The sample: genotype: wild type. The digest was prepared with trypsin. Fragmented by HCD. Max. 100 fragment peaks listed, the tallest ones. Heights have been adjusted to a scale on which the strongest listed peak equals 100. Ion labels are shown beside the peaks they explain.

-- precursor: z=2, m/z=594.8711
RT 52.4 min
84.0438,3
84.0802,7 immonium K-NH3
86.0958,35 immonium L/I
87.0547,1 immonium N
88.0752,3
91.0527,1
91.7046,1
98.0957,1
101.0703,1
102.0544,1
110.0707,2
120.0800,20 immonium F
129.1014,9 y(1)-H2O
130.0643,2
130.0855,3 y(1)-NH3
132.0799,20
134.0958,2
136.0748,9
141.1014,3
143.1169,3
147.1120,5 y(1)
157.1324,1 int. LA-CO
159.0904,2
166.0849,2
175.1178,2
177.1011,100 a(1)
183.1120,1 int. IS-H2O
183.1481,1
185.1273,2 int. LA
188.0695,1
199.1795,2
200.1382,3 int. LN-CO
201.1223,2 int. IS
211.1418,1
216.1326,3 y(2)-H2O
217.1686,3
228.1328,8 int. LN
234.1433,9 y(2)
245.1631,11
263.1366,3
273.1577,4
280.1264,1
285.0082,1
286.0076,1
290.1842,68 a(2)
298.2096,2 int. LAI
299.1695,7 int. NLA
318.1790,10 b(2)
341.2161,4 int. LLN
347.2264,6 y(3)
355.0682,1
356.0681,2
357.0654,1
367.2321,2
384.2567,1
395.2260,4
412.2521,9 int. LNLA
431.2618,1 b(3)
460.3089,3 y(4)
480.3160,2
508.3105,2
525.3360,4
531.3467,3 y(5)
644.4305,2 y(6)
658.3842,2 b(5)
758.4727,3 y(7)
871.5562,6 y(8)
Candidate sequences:
1. (cam)-FLLNLAIISK: medium, 75%
2. another sequence or form: very low, 25%